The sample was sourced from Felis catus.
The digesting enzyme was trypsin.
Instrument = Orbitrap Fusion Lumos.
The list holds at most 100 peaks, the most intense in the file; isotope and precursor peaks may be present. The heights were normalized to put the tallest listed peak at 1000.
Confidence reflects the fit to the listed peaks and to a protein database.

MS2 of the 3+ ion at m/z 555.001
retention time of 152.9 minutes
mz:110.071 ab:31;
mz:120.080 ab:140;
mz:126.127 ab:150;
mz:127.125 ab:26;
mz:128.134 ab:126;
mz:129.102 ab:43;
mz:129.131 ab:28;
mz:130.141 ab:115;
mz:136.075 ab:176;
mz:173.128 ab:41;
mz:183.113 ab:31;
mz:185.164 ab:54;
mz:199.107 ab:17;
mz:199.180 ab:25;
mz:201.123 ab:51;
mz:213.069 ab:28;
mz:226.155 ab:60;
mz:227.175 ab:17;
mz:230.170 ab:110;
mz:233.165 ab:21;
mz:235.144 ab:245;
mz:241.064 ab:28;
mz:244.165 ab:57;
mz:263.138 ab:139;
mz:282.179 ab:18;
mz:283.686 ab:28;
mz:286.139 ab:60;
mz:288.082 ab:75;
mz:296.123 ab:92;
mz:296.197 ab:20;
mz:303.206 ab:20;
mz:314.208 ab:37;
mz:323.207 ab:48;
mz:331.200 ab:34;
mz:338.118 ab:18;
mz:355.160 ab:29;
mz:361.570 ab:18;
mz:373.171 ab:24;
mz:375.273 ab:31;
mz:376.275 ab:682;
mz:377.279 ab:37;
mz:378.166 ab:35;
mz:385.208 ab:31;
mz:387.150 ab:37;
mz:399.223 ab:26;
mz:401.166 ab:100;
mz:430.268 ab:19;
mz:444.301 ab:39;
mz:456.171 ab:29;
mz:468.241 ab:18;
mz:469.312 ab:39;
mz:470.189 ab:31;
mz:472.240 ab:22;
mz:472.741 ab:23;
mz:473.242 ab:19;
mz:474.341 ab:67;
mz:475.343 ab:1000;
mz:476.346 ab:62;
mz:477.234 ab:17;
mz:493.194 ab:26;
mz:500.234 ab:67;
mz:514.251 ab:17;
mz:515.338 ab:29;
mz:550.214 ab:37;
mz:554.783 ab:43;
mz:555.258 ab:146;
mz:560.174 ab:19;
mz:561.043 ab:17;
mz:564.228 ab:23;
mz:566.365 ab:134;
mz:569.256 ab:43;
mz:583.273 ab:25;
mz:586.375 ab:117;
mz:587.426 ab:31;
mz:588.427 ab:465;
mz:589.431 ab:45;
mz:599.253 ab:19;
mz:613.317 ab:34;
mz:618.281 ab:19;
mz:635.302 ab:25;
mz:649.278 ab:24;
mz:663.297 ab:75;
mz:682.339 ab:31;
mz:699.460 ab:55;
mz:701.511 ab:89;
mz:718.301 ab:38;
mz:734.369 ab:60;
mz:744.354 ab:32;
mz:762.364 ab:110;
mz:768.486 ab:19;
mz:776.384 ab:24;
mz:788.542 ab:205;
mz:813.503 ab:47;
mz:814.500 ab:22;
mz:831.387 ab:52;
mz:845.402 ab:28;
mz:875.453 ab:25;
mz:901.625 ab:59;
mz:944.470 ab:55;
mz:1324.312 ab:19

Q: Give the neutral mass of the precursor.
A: Neutral mass: 1661.981 Da; formula: (m/z − 1.00728) × 3.

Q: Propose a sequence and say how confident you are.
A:
1. VYVDDGLISLLVK[TMT6plex] | confident

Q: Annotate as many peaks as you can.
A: {"475.343": "y2", "376.275": "y1", "588.427": "y3", "235.144": "a2", "788.542": "y5", "136.075": "immonium Y", "126.127": "tag reporter", "263.138": "b2", "128.134": "tag reporter", "130.141": "tag reporter", "762.364": "b7", "230.170": "tag ion", "401.166": "int(DDGL)", "701.511": "y4", "288.082": "int(DDG)", "476.346": "y2 M+1", "734.369": "a7", "286.139": "int(DGL)", "901.625": "y6", "944.470": "b9-H2O", "201.123": "int(IS)", "589.431": "y3 M+1", "173.128": "int(IS-CO)", "387.150": "int(VDDG)", "314.208": "int(LIS)", "377.279": "y1 M+1", "378.166": "int(YVD)", "744.354": "b7-H2O", "183.113": "int(IS-H2O)", "129.131": "tag reporter", "399.223": "int(DGLI)", "493.194": "int(YVDD)", "127.125": "tag reporter", "199.180": "int(LI-CO)", "875.453": "b8", "649.278": "b6", "296.197": "int(LIS-H2O)", "227.175": "int(LI)", "477.234": "b4"}

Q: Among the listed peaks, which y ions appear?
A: y1, y2, y3, y4, y5 and y6.

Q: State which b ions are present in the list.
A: b2, b4, b6, b7 and b8.